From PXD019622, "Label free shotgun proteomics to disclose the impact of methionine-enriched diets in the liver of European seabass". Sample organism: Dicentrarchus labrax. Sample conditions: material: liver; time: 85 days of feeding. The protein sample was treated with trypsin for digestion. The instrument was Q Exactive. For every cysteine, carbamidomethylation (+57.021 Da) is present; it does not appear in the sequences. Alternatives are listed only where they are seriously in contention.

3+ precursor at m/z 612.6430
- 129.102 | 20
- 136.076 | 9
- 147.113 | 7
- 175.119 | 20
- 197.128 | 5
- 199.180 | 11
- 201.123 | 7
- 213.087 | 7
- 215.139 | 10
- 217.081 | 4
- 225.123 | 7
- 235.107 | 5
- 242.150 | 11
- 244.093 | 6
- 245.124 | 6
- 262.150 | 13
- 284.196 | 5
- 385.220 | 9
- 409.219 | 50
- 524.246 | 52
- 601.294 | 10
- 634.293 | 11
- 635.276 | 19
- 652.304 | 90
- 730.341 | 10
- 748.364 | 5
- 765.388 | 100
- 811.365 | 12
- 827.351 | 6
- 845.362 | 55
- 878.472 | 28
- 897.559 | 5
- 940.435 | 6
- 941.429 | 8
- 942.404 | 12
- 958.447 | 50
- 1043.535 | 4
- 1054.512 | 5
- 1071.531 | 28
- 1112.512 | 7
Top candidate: KQQSEEDLLLQDFSR [very strong]
Modified residues: none
Chemical formula: C78H126N22O29
Precursor error: +0.6 ppm
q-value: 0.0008
Taxon: Dicentrarchus labrax
Precursor neutral mass: 1834.907 Da
Explained peaks:
- 129.102 | 20 [?]
- 136.076 | 9 [?]
- 147.113 | 7 [?]
- 175.119 | 20 [y1]
- 197.128 | 5 [?]
- 199.180 | 11 [?]
- 201.123 | 7 [?]
- 213.087 | 7 [?]
- 215.139 | 10 [?]
- 217.081 | 4 [SE internal]
- 225.123 | 7 [?]
- 235.107 | 5 [FS internal]
- 242.150 | 11 [LQ internal]
- 244.093 | 6 [QD internal]
- 245.124 | 6 [y2-NH3]
- 262.150 | 13 [y2]
- 284.196 | 5 [?]
- 385.220 | 9 [b3]
- 409.219 | 50 [y3]
- 524.246 | 52 [y4]
- 601.294 | 10 [b5]
- 634.293 | 11 [y5-H2O]
- 635.276 | 19 [y5-NH3]
- 652.304 | 90 [y5]
- 730.341 | 10 [b6]
- 748.364 | 5 [y6-NH3]
- 765.388 | 100 [y6]
- 811.365 | 12 [?]
- 827.351 | 6 [b7-H2O]
- 845.362 | 55 [b7]
- 878.472 | 28 [y7]
- 897.559 | 5 [?]
- 940.435 | 6 [b8-H2O]
- 941.429 | 8 [?]
- 942.404 | 12 [?]
- 958.447 | 50 [b8]
- 1043.535 | 4 [a9]
- 1054.512 | 5 [b9-NH3]
- 1071.531 | 28 [b9]
- 1112.512 | 7 [?]